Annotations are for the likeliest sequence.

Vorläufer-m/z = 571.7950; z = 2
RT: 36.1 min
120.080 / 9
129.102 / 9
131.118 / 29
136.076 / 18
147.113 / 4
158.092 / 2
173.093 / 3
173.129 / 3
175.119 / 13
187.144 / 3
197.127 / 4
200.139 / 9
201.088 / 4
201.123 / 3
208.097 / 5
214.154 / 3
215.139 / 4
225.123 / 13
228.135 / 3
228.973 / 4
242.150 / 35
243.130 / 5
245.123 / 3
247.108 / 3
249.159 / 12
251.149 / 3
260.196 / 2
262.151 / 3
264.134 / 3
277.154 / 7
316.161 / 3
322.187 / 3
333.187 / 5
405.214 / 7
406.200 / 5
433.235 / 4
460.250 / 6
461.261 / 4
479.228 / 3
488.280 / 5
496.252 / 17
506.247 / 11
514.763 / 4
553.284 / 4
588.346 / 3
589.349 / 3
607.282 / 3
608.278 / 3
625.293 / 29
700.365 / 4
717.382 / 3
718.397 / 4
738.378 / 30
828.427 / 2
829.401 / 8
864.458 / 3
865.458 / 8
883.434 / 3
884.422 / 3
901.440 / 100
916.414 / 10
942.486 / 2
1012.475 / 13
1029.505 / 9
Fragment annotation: none made
Hits: no peptide assigned

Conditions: Conditions of this sample: organism: Metallosphaera javensis and Candidatus Micrarchaeota ARM-1; material: whole cells; treatment: co-culture with symbiont ARM-1. The peptides result from digestion with trypsin. Instrument: Orbitrap Exploris 480 (fragmentation by HCD).